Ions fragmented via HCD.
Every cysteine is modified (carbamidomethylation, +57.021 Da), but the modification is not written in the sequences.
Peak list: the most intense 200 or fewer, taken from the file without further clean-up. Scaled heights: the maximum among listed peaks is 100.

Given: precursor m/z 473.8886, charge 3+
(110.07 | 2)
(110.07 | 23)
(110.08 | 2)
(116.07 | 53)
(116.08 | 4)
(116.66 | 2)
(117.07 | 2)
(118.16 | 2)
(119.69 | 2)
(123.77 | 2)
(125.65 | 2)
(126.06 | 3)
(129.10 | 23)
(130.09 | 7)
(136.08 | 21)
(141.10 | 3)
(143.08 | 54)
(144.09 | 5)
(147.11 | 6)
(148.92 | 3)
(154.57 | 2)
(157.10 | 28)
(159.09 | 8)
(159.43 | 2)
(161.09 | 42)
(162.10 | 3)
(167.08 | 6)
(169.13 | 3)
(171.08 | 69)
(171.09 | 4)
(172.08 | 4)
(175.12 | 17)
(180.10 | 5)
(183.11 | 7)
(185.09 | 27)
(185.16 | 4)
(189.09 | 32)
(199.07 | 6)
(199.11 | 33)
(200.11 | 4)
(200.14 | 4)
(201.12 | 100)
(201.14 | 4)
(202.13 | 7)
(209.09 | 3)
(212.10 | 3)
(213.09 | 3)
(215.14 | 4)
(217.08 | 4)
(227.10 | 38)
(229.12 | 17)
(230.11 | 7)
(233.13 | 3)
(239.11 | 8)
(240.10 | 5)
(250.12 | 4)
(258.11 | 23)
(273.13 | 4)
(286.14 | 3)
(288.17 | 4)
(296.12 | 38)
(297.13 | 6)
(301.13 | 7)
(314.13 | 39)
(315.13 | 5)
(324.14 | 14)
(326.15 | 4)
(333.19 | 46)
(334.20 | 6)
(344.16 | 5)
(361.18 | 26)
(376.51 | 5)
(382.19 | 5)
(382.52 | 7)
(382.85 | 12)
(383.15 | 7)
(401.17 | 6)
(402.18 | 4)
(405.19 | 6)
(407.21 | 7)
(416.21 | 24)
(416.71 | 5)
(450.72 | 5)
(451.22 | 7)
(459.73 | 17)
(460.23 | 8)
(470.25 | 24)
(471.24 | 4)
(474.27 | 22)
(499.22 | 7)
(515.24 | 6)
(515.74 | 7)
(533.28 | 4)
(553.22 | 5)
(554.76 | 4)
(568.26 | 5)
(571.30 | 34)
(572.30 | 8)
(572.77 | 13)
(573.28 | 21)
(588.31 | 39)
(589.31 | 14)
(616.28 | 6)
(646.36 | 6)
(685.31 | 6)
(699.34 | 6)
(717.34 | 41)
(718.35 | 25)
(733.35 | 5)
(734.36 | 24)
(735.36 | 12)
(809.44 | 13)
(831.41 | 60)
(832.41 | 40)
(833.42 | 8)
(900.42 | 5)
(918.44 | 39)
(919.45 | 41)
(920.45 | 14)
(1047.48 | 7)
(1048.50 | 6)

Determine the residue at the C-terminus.
K, that is, lysine.

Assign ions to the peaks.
{"171.08": "b(2)-H2O", "831.41": "y(6)", "333.19": "y(2)", "161.09": "a(2)", "919.45": "y(7) M+1", "717.34": "y(5)-NH3", "832.41": "y(6) M+1", "314.13": "internal SPE", "918.44": "y(7)", "227.10": "internal PE", "296.12": "internal SPE-H2O", "571.30": "y(4)", "199.11": "internal PE-CO", "189.09": "b(2)", "157.10": "internal SP-CO", "185.09": "internal SP", "718.35": "y(5)-NH3 M+1", "734.36": "y(5)", "470.25": "y(3)", "416.21": "y(6)²⁺", "129.10": "y(1)-H2O", "258.11": "b(3)-H2O", "110.07": "H immonium", "136.08": "Y immonium", "459.73": "y(7)²⁺", "920.45": "y(7) M+2", "324.14": "internal HW", "572.77": "y(9)²⁺", "735.36": "y(5) M+1", "159.09": "W immonium", "460.23": "y(7)²⁺ M+1", "572.30": "y(4) M+1", "239.11": "internal TH", "515.74": "y(8)-NH3²⁺", "1047.48": "y(8)", "382.52": "y(9)³⁺ M+1", "407.21": "y(6)-H2O²⁺", "130.09": "y(1)-NH3", "499.22": "internal PYTH", "401.17": "internal SPES", "515.24": "y(8)-H2O²⁺", "167.08": "internal SP-H2O", "147.11": "y(1)", "334.20": "y(2) M+1", "685.31": "internal PYTHW", "616.28": "y(10)²⁺", "297.13": "internal SPE-H2O M+1", "199.07": "internal ES-H2O", "450.72": "y(7)-H2O²⁺", "382.19": "y(9)³⁺", "315.13": "internal SPE M+1", "416.71": "y(6)²⁺ M+1", "900.42": "y(7)-H2O", "402.18": "internal YTH", "217.08": "internal ES", "172.08": "b(2)-H2O M+1", "200.11": "internal PE-CO M+1", "209.09": "internal PE-H2O", "162.10": "a(2) M+1"}

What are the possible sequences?
1. STSPESPYTHWK | secure